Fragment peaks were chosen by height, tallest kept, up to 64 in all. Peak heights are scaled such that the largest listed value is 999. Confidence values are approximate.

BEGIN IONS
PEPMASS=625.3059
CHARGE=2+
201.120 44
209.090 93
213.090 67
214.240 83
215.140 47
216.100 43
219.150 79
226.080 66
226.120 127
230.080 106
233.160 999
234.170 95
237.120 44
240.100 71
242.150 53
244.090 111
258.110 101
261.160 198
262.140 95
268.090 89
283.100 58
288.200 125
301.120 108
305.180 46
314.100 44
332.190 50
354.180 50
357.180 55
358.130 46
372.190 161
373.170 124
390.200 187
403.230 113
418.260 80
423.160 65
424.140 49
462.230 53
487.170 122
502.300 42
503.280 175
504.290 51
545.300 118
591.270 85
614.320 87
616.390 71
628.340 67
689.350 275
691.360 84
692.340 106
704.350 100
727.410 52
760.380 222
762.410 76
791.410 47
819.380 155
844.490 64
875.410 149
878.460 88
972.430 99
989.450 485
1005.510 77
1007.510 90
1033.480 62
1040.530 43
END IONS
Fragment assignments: internal-AGE-H2O (240.10) | internal-AGE (258.11) | b2 (261.16) | y2 (262.14) | internal-IQD (357.18) | y3-H2O (372.19) | y3-NH3 (373.17) | y3 (390.20) | y4 (503.28) | y5-H2O (614.32) | y6 (689.35) | y7 (760.38) | y8 (875.41) | y9-NH3 (972.43) | y9 (989.45)
Ranking:
1) FINDAGEIQDK	almost certain, 99%
Elemental formula: C54H84N14O20; Calculated mass: 1248.5986 Da; Precursor mass error: -1.1 ppm; Explained intensity: 35%

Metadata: The sample analysed here came from Rattus norvegicus. Primary rat hepatocyte proteins digested and analysed by LC-MS/MS on a Q Exactive HF-X to identify 3-OH-NBP-modified Cys, Lys and Ser sites. The proteins underwent trypsin digestion. What were the spectra measured on? Q Exactive HF-X.